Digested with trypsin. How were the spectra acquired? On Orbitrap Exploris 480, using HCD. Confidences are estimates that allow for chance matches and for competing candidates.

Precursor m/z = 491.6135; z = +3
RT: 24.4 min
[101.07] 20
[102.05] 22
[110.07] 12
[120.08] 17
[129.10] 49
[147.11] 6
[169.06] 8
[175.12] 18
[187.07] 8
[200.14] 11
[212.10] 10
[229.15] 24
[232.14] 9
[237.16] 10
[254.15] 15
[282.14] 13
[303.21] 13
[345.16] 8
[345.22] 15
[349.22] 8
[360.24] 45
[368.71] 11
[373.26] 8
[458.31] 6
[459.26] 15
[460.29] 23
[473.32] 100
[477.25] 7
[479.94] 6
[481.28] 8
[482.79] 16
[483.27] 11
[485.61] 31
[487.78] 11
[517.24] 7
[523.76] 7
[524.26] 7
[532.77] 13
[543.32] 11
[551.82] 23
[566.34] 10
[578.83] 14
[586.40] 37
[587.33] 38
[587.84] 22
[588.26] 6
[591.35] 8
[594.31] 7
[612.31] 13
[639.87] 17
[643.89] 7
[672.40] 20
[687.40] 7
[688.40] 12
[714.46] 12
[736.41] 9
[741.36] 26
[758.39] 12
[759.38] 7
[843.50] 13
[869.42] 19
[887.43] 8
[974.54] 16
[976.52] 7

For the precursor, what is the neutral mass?
First m/z − 1.00728, then × 3: 1471.819 Da.

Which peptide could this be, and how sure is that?
EGIAKMEQILGRK (very strong, 99%)

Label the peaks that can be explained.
{"y1": 147.11, "y2": 303.21, "y3": 360.24, "y4": 473.32, "y4(2+)": 237.16, "y5": 586.40, "y6": 714.46, "y7": 843.50, "y8": 974.54, "y8(2+)": 487.78, "y9(2+)": 551.82, "y11(2+)": 643.89, "y12(2+)": 672.40, "b2": 187.07, "b7": 759.38, "b8": 887.43, "y1-H2O": 129.10, "y6-NH3(2+)": 349.22, "y9-NH3(2+)": 543.32, "y10-NH3(2+)": 578.83, "b2-H2O": 169.06, "b3-H2O": 282.14, "b5-H2O": 481.28, "b6-H2O": 612.31, "b7-H2O": 741.36, "b8-H2O": 869.42, "a1": 102.05, "precursor-H2O(3+)": 485.61, "internal AK": 200.14, "internal KMEQ": 517.24, "Imm-Q": 101.07}

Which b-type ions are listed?
b2, b7 and b8.

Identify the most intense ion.
You are looking at y4 at m/z 473.32, which corresponds to the last 4 residues (LGRK), charge 1+.

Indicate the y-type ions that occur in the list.
y1, y2, y3, y4, y5, y6, y7, y8, y9, y11 and y12.